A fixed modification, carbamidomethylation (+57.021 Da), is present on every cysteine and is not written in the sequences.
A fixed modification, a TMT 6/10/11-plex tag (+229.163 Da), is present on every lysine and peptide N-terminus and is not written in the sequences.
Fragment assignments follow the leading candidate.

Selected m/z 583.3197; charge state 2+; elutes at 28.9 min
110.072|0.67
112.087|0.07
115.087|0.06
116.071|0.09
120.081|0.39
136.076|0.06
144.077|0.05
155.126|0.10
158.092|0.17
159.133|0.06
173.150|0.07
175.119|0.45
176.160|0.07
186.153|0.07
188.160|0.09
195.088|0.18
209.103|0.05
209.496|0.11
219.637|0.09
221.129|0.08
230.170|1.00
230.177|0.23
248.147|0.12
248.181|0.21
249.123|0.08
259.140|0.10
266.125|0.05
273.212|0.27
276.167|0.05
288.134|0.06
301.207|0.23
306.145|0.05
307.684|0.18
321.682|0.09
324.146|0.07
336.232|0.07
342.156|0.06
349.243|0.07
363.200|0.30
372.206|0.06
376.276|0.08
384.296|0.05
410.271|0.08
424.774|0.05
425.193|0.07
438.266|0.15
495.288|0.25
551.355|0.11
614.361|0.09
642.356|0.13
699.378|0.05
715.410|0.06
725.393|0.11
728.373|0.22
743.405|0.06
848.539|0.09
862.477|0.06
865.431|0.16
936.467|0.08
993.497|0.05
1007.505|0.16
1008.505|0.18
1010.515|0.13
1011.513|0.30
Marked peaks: y1 at 175.119; y2 at 276.167; y6 at 728.373; y7 at 865.431; b1 at 301.207; b2 at 438.266; b3 at 495.288; b4 at 642.356; b4++ at 321.682; b5 at 743.405; b5++ at 372.206; y1-NH3 at 158.092; y2-NH3 at 259.140; b5-H2O at 725.393; b5-H2O++ at 363.200; a1 at 273.212; a2 at 410.271; a4 at 614.361; a5 at 715.410; int(HG) at 195.088; int(FT-CO) at 221.129; int(FT) at 249.123; int(GFT-H2O) at 288.134; int(GFT) at 306.145; int(HGF) at 342.156; Imm-H at 110.072; Imm-R-NH3 at 112.087; Imm-F at 120.081; cleaved tag at 230.170
Call: AHGFTFTR (99%)
PTMs: only the fixed ones; Calculated monoisotopic mass: 1164.6243 Da; Error: +0.5 ppm; Cleavages seen: 7 of 7; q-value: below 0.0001; Precursor neutral mass: 1164.625 Da; Order taken from the database: none

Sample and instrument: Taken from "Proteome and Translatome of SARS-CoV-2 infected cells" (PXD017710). The sample analysed here came from Homo sapiens. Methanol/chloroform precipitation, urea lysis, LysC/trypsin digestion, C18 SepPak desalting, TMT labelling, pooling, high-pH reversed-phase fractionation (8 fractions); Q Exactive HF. Recorded for this sample: run type: fraction series; material: cells; fraction: 7. Proteins were subjected to digestion with trypsin. The fragmentation method was HCD, and the measurements were made on Q Exactive HF.